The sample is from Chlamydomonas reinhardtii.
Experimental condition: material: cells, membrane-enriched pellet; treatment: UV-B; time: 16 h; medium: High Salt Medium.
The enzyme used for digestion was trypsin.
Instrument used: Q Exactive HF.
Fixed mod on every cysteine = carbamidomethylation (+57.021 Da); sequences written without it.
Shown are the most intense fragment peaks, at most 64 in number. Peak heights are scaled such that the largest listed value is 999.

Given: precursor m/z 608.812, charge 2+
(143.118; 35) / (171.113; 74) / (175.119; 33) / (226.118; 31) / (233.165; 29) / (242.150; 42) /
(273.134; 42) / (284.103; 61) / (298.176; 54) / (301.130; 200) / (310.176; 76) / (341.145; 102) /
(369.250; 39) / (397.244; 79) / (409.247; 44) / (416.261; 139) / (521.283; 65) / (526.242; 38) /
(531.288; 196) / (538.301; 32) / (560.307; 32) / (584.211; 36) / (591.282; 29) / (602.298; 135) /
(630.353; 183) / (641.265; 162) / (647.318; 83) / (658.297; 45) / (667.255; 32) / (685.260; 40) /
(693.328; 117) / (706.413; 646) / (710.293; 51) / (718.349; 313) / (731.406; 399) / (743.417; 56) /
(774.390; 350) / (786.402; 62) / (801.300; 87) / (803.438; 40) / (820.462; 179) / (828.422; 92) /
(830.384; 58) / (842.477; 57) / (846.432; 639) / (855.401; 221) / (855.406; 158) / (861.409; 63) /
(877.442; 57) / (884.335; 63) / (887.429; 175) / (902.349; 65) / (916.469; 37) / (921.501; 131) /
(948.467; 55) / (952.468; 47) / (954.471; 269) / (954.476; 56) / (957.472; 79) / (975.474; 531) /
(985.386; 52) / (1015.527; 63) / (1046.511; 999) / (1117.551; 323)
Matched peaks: 175.119 (y1) | 416.261 (y4) | 531.288 (y5) | 630.353 (y6) | 731.406 (y7) | 846.432 (y8) | 975.474 (y9) | 1046.511 (y10) | 1117.551 (y11) | 171.113 (b2) | 242.150 (b3) | 828.422 (y8-H2O) | 957.472 (y9-H2O) | 143.118 (a2)
First choice: VAAEDTVDAGIR (firm)
Calculated monoisotopic mass: 1215.6095 Da
Matched intensity: 43%
Species: Chlamydomonas reinhardtii
Precursor neutral mass: 1215.609 Da